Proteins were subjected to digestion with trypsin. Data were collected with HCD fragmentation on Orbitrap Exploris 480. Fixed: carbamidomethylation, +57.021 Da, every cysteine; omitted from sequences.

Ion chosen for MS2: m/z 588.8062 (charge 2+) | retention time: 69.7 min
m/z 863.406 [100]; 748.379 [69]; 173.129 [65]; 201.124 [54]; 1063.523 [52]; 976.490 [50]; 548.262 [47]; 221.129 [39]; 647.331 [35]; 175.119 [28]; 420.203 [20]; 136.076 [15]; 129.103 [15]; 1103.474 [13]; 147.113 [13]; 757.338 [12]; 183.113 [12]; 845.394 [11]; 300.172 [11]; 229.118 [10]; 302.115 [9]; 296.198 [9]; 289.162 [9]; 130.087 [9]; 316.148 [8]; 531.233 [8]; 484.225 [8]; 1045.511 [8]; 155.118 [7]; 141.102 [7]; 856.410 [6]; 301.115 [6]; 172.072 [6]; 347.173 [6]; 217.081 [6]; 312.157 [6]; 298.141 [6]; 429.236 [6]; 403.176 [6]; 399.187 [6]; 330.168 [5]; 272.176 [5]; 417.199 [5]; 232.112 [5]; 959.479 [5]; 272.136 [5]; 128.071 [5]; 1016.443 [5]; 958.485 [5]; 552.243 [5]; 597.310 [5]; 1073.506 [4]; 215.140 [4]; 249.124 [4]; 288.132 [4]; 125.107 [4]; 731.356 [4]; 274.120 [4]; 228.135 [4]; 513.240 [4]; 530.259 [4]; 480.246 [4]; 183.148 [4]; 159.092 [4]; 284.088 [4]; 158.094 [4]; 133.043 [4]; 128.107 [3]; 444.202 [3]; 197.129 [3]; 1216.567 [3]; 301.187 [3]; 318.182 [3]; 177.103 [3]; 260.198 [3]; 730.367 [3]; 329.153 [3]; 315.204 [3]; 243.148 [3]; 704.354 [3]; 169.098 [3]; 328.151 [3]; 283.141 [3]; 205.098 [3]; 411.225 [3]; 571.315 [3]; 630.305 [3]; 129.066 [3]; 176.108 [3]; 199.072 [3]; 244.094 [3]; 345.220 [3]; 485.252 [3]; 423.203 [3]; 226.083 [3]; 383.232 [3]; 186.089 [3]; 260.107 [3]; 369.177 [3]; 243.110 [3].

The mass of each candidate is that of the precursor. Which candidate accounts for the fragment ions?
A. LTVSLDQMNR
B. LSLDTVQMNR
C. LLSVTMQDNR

B

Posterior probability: 0.99
Fragment assignments: 863.406 y7; 748.379 y6; 173.129 a2; 201.124 b2; 1063.523 y9; 976.490 y8; 548.262 y4; 647.331 y5; 175.119 y1; 420.203 y3; 183.113 b2-H2O; 845.394 y7-H2O; 229.118 int(LD); 296.198 b3-H2O; 289.162 y2; 531.233 y4-NH3; 1045.511 y9-H2O; 217.081 int(DT); 312.157 int(LDT-H2O); 429.236 b4; 403.176 y3-NH3; 330.168 int(LDT); 417.199 int(SLDT); 232.112 int(QM-CO); 272.136 y2-NH3; 958.485 y8-H2O; 731.356 y6-NH3; 228.135 int(VQ); 158.094 y1-NH3; 730.367 y6-H2O; 411.225 b4-H2O; 630.305 y5-NH3; 199.072 int(DT-H2O); 423.203 y7-H2O++; 260.107 int(QM)
Probably mixed in: TFGNELSCVCLHGDR [z=3] - 249.124 b2; 484.225 y4; 597.310 y5; 757.338 y6; 856.410 y7; 1016.443 y8; 1103.474 y9; 1216.567 y10